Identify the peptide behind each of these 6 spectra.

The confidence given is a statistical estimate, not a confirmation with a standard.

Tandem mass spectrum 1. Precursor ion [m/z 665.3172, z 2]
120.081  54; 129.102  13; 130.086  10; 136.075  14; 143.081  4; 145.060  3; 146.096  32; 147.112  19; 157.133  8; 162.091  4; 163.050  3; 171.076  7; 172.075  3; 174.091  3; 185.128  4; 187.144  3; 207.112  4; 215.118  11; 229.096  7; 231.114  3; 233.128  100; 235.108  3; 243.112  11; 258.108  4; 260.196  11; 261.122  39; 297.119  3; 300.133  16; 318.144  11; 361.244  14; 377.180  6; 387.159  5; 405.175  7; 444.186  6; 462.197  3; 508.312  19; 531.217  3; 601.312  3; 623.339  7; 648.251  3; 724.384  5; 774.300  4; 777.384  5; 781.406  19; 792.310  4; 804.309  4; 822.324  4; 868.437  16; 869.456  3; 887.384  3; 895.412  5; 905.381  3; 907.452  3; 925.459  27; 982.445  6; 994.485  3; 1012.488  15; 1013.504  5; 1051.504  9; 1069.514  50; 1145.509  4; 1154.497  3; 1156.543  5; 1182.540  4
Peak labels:
mz,ion
147.112,y1 +K
895.412,y8
982.445,y9 +S
1145.509,y10 +Y
185.128,b2 +AL
129.102,y1-H2O
130.086,y1-NH3
157.133,a2
120.081,Imm-F
136.075,Imm-Y
Top candidate: ALYSSGNFEDVK (confidence 0.90)
Chemical formula: C59H88N14O21 | Theoretical neutral mass: 1328.6248 Da | Matched intensity: 20% | Species: Vibrio cholerae | Order taken from the database: A1-L2, S5-V11

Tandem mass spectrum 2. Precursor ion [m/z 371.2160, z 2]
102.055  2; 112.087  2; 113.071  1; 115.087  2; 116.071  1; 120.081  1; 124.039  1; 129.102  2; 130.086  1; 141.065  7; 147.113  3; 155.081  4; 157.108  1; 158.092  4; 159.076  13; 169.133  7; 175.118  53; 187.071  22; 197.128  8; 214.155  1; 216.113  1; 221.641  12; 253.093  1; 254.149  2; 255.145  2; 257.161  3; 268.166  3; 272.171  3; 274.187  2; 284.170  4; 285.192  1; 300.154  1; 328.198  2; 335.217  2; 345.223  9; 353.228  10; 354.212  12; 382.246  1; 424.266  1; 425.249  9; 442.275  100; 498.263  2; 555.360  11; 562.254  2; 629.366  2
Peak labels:
mz,ion
175.118,y1 +R
345.223,y3 +GL
442.275,y4 +P
221.641,y4(2+)
555.360,y5 +I
187.071,b2 +GE
300.154,b3 +I
157.108,y1-H2O
158.092,y1-NH3
328.198,y3-NH3
424.266,y4-H2O
425.249,y4-NH3
159.076,a2
155.081,internal PG
268.166,internal IPG
102.055,Imm-E
112.087,Imm-R-NH3
Top candidate: GEIPGLR (confidence 0.98)
Chemical formula: C32H56N10O10 | Theoretical neutral mass: 740.4181 Da | Matched intensity: 74% | Species: Vibrio cholerae | Order taken from the database: G1-E2, G5-L6

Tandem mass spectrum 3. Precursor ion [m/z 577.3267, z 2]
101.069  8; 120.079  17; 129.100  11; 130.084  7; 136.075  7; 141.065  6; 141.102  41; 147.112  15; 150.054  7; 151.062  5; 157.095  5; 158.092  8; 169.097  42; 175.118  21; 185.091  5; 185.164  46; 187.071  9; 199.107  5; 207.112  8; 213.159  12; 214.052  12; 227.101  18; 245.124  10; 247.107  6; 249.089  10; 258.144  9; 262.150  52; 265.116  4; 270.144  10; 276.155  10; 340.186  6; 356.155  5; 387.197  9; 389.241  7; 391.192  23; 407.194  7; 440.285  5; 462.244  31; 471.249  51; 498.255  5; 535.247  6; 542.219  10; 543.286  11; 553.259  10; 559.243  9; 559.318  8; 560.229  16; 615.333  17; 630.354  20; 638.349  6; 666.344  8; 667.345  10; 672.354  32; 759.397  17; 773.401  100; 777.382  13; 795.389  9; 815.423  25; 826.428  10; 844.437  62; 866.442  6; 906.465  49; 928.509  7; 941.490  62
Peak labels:
mz,ion
147.112,y1 +K
276.155,y2 +E
389.241,y3 +I
615.333,y5 +PE
672.354,y6 +G
773.401,y7 +T
844.437,y8 +A
941.490,y9 +P
471.249,y9(2+)
213.159,b2 +LV
129.100,y1-H2O
130.084,y1-NH3
258.144,y2-H2O
826.428,y8-H2O
462.244,y9-H2O(2+)
185.164,a2
141.102,internal PA-CO
169.097,internal PA
199.107,internal PE-CO
227.101,internal PE
270.144,internal PAT
340.186,internal PEI
553.259,internal PATGPE
Top candidate: LVPATGPEIEK (confidence 0.99)
Chemical formula: C52H88N12O17 | Theoretical neutral mass: 1152.6390 Da | Matched intensity: 56% | Species: Vibrio cholerae | Order taken from the database: L1-V2, P7-E8

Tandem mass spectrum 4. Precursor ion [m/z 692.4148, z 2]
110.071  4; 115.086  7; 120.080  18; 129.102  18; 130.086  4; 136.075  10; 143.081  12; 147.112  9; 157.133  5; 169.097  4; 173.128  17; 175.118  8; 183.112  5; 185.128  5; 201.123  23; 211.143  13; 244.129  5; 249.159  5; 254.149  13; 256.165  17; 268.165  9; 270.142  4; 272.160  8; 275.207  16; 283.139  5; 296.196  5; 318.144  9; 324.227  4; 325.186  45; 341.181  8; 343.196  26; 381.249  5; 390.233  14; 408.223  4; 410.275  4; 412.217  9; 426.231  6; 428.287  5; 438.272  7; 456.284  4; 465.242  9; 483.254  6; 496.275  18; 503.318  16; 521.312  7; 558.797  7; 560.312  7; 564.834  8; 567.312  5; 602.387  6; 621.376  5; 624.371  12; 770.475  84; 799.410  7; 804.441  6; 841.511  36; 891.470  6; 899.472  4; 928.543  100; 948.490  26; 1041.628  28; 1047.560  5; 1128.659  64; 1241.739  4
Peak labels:
mz,ion
147.112,y1 +K
275.207,y2 +K
390.233,y3 +D
503.318,y4 +I
602.387,y5 +V
770.475,y7 +PA
841.511,y8 +A
928.543,y9 +S
1041.628,y10 +L
521.312,y10(2+)
1128.659,y11 +S
564.834,y11(2+)
1241.739,y12 +I
621.376,y12(2+)
143.081,b2 +AA
256.165,b3 +I
343.196,b4 +S
456.284,b5 +L
129.102,y1-H2O
130.086,y1-NH3
325.186,b4-H2O
438.272,b5-H2O
115.086,a2
428.287,a5
157.133,internal AI-CO
169.097,internal AP
173.128,internal IS-CO
183.112,internal IS-H2O
185.128,internal AI
201.123,internal IS
244.129,internal DK
254.149,internal AIS-H2O
268.165,internal PAV
272.160,internal AIS
381.249,internal PAVI
496.275,internal PAVID
624.371,internal PAVIDK
Top candidate: AAISLSAPAVIDKK (confidence 0.99)
Chemical formula: C62H110N16O19 | Theoretical neutral mass: 1382.8133 Da | Matched intensity: 77% | Species: Vibrio cholerae | Order taken from the database: P8-A9

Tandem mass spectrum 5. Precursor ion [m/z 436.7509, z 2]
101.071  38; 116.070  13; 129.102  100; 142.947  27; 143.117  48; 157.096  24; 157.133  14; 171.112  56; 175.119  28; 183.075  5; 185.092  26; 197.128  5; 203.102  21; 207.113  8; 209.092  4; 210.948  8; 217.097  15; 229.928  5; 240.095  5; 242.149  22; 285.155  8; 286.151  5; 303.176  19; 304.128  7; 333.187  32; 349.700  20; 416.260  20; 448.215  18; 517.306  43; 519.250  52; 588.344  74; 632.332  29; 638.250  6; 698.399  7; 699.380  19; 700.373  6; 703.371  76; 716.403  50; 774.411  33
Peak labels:
mz,ion
175.119,y1 +R
303.176,y2 +Q
416.260,y3 +L
517.306,y4 +T
588.344,y5 +A
716.403,y6 +Q
157.096,b2 +GV
285.155,b3 +Q
286.151,y2-NH3
699.380,y6-NH3
349.700,y6-H2O(2+)
129.102,a2
242.149,internal LQ
101.071,Imm-Q
Top candidate: GVQATLQR (confidence 0.99)
Chemical formula: C36H65N13O12 | Theoretical neutral mass: 871.4876 Da | Matched intensity: 47% | Species: Vibrio cholerae | Order taken from the database: G1-V2

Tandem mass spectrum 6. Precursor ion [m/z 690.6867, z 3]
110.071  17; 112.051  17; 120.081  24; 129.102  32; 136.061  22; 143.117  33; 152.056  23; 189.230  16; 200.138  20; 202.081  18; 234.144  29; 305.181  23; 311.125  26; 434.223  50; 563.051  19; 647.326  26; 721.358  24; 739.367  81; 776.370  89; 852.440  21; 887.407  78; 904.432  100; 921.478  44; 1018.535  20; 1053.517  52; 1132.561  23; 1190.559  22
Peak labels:
mz,ion
234.144,y2 +SK
305.181,y3 +A
434.223,y4 +E
647.326,y6 +NV
776.370,y7 +E
904.432,y8 +Q
739.367,b7
852.440,b8 +L
1053.517,b10 +SN
129.102,y1-H2O
887.407,y8-NH3
721.358,b7-H2O
921.478,b9-H2O
202.081,internal SN
110.071,Imm-H
Top candidate: LSHSISNLSNIQENVEASK (confidence 0.90)
Chemical formula: C86H144N26O33 | Theoretical neutral mass: 2069.0389 Da | Matched intensity: 72% | Species: Vibrio cholerae | Order taken from the database: L1-N7, S9-N10, N14-V15, S18-K19

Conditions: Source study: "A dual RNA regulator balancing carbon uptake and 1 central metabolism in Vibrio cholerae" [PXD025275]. Source species: Vibrio cholerae O1 biovar El Tor str. N16961. Co-immunoprecipitation proteomics to identify proteins binding the small protein VcdP in Vibrio cholerae. Wild-type cells carrying an empty vector control or a SPA-tagged VcdP over-expression plasmid were pulled down with anti-FLAG antibody, in three replicates each. The sample: material: cell lysate immunoprecipitate; genotype: wild type with SPA-tagged vcdP over-expression plasmid; treatment: anti-FLAG pull-down; medium: LB; time: mid-log phase. Proteins were subjected to digestion with trypsin. The spectra come from Q Exactive Plus, and fragmentation was by HCD.